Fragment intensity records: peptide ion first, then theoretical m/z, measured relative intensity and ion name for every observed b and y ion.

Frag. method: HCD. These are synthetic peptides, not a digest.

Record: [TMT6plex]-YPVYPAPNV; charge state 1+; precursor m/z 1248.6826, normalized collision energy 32
232.129	4	y(2)
329.182	68	y(3)
393.234	97	b(1)
400.219	5	y(4)
490.286	20	b(2)
497.272	30	y(5)
589.355	78	b(3)
660.335	19	y(6)
752.418	100	b(4)
849.471	7	b(5)
856.456	13	y(8)
920.508	29	b(6)
1131.604	3	b(8)

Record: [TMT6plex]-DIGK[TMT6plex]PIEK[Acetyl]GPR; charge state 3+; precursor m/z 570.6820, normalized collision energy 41
175.119	25	y(1)
272.172	10	y(2)
329.193	19	y(3)
345.197	100	b(1)
436.784	61	b(4) 2+
458.281	22	b(2)
485.310	7	b(5) 2+
499.299	71	y(4)
515.303	16	b(3)
541.852	26	b(6) 2+
598.372	6	y(8) 2+
606.374	51	b(7) 2+
626.882	18	y(9) 2+
628.341	14	y(5)
683.424	44	y(10) 2+
691.426	14	b(8) 2+
719.937	10	b(9) 2+
741.425	26	y(6)
838.478	70	y(7)
872.561	7	b(4)
1211.740	15	b(7)

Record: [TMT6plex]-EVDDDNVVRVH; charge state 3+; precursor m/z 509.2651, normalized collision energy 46
156.077	87	y(1)
255.145	23	y(2)
359.213	100	b(1)
411.246	30	y(3)
458.281	43	b(2)
510.315	62	y(4)
573.308	66	b(3)
609.383	15	y(5)
688.335	56	b(4)
723.426	6	y(6)
803.362	49	b(5)
917.405	10	b(6)

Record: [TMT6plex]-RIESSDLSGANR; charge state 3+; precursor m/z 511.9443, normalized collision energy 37
175.119	18	y(1)
193.639	6	b(1) 2+
252.630	2	y(5) 2+
289.162	3	y(2)
314.703	13	b(3) 2+
358.219	3	b(4) 2+
360.199	4	y(3)
386.271	2	b(1)
401.735	4	b(5) 2+
417.220	24	y(4)
459.248	100	b(6) 2+
504.252	52	y(5)
515.790	11	b(7) 2+
559.306	10	b(8) 2+
587.817	27	b(9) 2+
617.337	36	y(6)
623.335	11	b(10) 2+
680.357	9	b(11) 2+
732.363	8	y(7)
819.396	5	y(8)
906.428	7	y(9)
917.489	7	b(6)
1030.573	1	b(7)
1035.470	2	y(10)
1148.554	2	y(11)
1174.627	2	b(9)

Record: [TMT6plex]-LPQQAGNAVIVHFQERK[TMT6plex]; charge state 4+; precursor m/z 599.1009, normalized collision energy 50
343.254	100	b(1)
376.276	17	y(1)
395.243	1	y(4) 2+
440.307	7	b(2)
468.777	4	y(5) 2+
532.377	3	y(2)
537.306	7	y(6) 2+
568.366	34	b(3)
586.841	5	y(7) 2+
643.383	4	y(8) 2+
692.917	1	y(9) 2+
696.424	8	b(4)
728.435	4	y(10) 2+
767.461	2	b(5)
789.478	2	y(4)
824.483	3	b(6)
936.546	5	y(5)
938.526	3	b(7)
1009.563	1	b(8)
1073.605	4	y(6)
1172.674	3	y(7)
1285.758	1	y(8)

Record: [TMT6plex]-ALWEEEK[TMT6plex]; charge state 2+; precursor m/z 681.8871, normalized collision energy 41
301.207	100	b(1)
376.276	30	y(1)
414.291	50	b(2)
505.318	14	y(2)
600.371	11	b(3)
634.361	12	y(3)
729.413	12	b(4)
763.404	11	y(4)
858.456	7	b(5)
949.483	9	y(5)
987.498	4	b(6)
1062.567	5	y(6)

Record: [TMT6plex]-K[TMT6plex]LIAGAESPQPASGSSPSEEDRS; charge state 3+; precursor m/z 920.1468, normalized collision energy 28
262.151	10	y(2)
377.178	3	y(3)
407.302	10	b(3) 2+
442.820	8	b(4) 2+
471.331	3	b(5) 2+
506.221	4	y(4)
506.850	11	b(6) 2+
571.371	32	b(7) 2+
587.428	4	b(1)
614.887	69	b(8) 2+
635.263	2	y(5)
653.281	48	y(13) 2+
663.413	5	b(9) 2+
722.295	2	y(6)
727.443	100	b(10) 2+
765.837	27	y(15) 2+
809.353	7	y(16) 2+
811.488	15	b(12) 2+
813.596	5	b(3)
819.348	21	y(7)
855.004	9	b(13) 2+
883.514	3	b(14) 2+
884.633	3	b(4)
906.380	11	y(8)
927.030	3	b(15) 2+
970.546	4	b(16) 2+
993.412	6	y(9)
1012.692	5	b(6)
1050.433	13	y(10)
1137.465	19	y(11)
1141.734	15	b(7)
1208.503	6	y(12)
1228.767	29	b(8)
1305.555	54	y(13)
1433.614	2	y(14)
1453.878	12	b(10)
1530.667	7	y(15)

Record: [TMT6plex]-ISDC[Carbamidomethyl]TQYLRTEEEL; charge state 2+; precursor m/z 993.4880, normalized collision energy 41
132.102	7	y(1)
343.254	62	b(1)
430.286	21	b(2)
545.313	100	b(3)
683.853	6	b(9) 2+
705.344	29	b(4)
776.378	16	y(6)
798.898	6	b(11) 2+
806.392	27	b(5)
863.419	6	b(12) 2+
889.463	9	y(7)
934.450	59	b(6)
1052.526	11	y(8)
1097.513	23	b(7)
1210.598	4	b(8)
1281.632	6	y(10)
1441.663	13	y(11)
1643.722	8	y(13)

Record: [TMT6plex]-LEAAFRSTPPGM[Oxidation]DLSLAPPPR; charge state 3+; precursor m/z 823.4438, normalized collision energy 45
175.119	29	y(1)
233.642	1	y(4) 2+
269.161	1	y(5) 2+
272.172	17	y(2)
343.254	32	b(1)
369.224	28	y(3)
459.274	22	b(6) 2+
466.277	100	y(4)
472.297	50	b(2)
502.790	5	b(7) 2+
537.314	25	y(5)
543.334	50	b(3)
553.314	16	b(8) 2+
601.840	4	b(9) 2+
614.371	80	b(4)
650.398	14	y(6)
678.877	14	b(11) 2+
737.430	18	y(7)
752.395	2	b(12) 2+
761.440	28	b(5)
809.908	8	b(13) 2+
850.515	61	y(8)
866.451	3	b(14) 2+
909.966	3	b(15) 2+
917.541	4	b(6)
965.541	18	y(9)
1105.620	21	b(8)
1202.673	29	b(9)
1299.726	28	b(10)
1356.747	5	b(11)

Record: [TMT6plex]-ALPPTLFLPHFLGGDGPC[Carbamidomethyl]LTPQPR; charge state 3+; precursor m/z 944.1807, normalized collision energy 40
175.119	5	y(1)
272.172	11	y(2)
301.207	56	b(1)
414.291	100	b(2)
497.283	21	y(4)
511.344	9	b(3)
598.331	7	y(5)
658.900	3	b(10) 2+
709.445	47	b(5)
711.415	5	y(6)
822.529	58	b(6)
826.404	1	y(15) 2+
903.511	2	b(15) 2+
932.022	1	b(16) 2+
968.498	8	y(8)
969.597	32	b(7)
1025.520	86	y(9)
1082.681	21	b(8)
1140.547	4	y(10)
1197.568	6	y(11)
1254.590	27	y(12)
1367.674	25	y(13)
1514.742	21	y(14)
1651.801	6	y(15)
1748.854	11	y(16)

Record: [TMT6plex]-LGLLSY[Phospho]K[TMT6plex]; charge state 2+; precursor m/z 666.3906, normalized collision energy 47
343.254	54	b(1)
376.276	45	y(1)
400.276	100	b(2)
513.360	71	b(3)
619.305	11	y(2)
626.444	27	b(4)
706.337	24	y(3)
713.476	15	b(5)
819.422	10	y(4)
932.506	3	y(5)
956.506	1	b(6)
989.527	7	y(6)

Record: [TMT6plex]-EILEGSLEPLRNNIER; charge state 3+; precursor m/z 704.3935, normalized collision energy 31
175.119	63	y(1)
304.162	2	y(2)
359.213	20	b(1)
401.220	3	y(6) 2+
472.297	14	b(2)
506.288	100	y(8) 2+
531.289	3	y(4)
585.381	16	b(3)
645.331	7	y(5)
699.378	69	y(12) 2+
714.424	25	b(4)
733.924	9	b(11) 2+
763.900	7	y(13) 2+
771.445	13	b(5)
790.946	3	b(12) 2+
820.442	15	y(14) 2+
847.967	15	b(13) 2+
858.477	25	b(6)
876.984	21	y(15) 2+
904.509	13	b(14) 2+
969.031	68	b(15) 2+
971.561	13	b(7)
1011.569	3	y(8)
1100.604	46	b(8)
1253.696	3	y(10)

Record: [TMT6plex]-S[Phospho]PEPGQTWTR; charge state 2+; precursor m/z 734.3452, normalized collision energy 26
175.119	18	y(1)
276.167	4	y(2)
397.169	100	b(1)
423.217	2	y(7) 2+
462.246	4	y(3)
563.294	4	y(4)
623.264	35	b(3)
691.352	3	y(5)
748.374	2	y(6)
777.338	2	b(5)
845.426	56	y(7)
905.397	3	b(6)
974.469	2	y(8)
1071.522	83	y(9)

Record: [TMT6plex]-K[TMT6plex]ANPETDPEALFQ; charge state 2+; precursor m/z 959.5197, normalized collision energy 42
147.076	30	y(1)
294.145	18	y(2)
550.329	10	b(6) 2+
587.428	26	b(1)
607.843	100	b(7) 2+
656.369	6	b(8) 2+
658.465	10	b(2)
720.890	14	b(9) 2+
756.409	2	b(10) 2+
772.508	29	b(3)
998.604	6	b(5)
1099.651	2	b(6)
1214.678	13	b(7)
1440.773	1	b(9)